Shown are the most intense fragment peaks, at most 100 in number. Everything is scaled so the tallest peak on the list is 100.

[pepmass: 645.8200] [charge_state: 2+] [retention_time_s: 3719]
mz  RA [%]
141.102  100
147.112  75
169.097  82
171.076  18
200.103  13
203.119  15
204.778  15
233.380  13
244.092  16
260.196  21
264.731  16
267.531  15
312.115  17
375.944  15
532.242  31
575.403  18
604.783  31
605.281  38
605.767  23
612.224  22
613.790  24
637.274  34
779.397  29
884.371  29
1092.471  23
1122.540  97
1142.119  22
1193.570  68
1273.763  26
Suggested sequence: PASQQENEFLK
Confidence: 99%
Formula: C56H87N15O20
Share of listed intensity explained: 55%
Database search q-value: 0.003
Taxon: Bdellovibrio bacteriovorus
Measured neutral mass: 1289.625 Da
Labelled peaks:
a2: 141.102
y1: 147.112
b2: 169.097
int. EN: 244.092
y2: 260.196
y6: 779.397
b8: 884.371
y9: 1122.540
y10: 1193.570

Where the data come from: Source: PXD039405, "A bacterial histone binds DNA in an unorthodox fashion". Experimental condition: organism: Bdellovibrio bacteriovorus; material: cells; extract: whole cell extract; method: Q Exactive, HCD, 120 min gradient. Proteins were digested with trypsin. The fragments were produced by HCD.